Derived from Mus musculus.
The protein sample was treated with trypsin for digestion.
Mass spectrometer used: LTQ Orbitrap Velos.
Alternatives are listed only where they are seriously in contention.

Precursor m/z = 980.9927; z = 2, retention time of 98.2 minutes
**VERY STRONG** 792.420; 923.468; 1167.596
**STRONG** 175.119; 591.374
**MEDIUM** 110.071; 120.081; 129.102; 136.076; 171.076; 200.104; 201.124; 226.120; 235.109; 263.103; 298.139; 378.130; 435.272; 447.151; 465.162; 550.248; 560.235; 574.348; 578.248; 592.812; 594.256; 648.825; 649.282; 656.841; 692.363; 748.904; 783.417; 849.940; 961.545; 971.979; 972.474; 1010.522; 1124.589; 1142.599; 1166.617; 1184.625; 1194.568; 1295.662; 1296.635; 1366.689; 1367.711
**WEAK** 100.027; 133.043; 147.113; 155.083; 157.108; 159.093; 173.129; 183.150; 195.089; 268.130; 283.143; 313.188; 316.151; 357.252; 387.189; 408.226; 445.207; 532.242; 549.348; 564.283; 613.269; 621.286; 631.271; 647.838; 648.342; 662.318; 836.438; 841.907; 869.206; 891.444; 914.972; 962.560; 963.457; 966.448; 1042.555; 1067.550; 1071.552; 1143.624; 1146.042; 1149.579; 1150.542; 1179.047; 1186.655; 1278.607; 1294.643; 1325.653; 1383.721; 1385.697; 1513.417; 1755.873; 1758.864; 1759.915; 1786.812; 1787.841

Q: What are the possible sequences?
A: DFDSLAQPSFFDRFIR
P(correct): 90%
Other contenders: none

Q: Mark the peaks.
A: 120.081 (imm F); 157.108 (y1-H2O); 173.129 (internal-SL-CO); 175.119 (y1); 200.104 (internal-AQ); 201.124 (internal-SL); 226.120 (internal-QP); 235.109 (a2); 263.103 (b2); 298.139 (internal-DSL-H2O); 313.188 (internal-LAQ); 316.151 (internal-DSL); 378.130 (b3); 387.189 (internal-DSLA); 435.272 (y3); 447.151 (b4-H2O); 465.162 (b4); 550.248 (a5); 560.235 (b5-H2O); 574.348 (y4-NH3); 578.248 (b5); 591.374 (y4); 592.812 (y9^2+); 594.256 (internal-PSFFD); 621.286 (a6); 631.271 (b6-H2O); 647.838 (y10-H2O^2+); 649.282 (b6); 656.841 (y10^2+); 692.363 (y11^2+); 748.904 (y12^2+); 783.417 (y13-H2O^2+); 792.420 (y13^2+); 836.438 (y6-NH3); 849.940 (y14^2+); 923.468 (y15^2+); 971.979 (precursor-H2O^2+); 972.474 (precursor-NH3^2+); 1166.617 (y9-H2O); 1167.596 (y9-NH3); 1184.625 (y9); 1295.662 (y10-NH3); 1366.689 (y11-NH3); 1383.721 (y11)

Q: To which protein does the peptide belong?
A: Collagen alpha-2(VI) chain (Col6a2, Q02788), residues 1016 to 1031.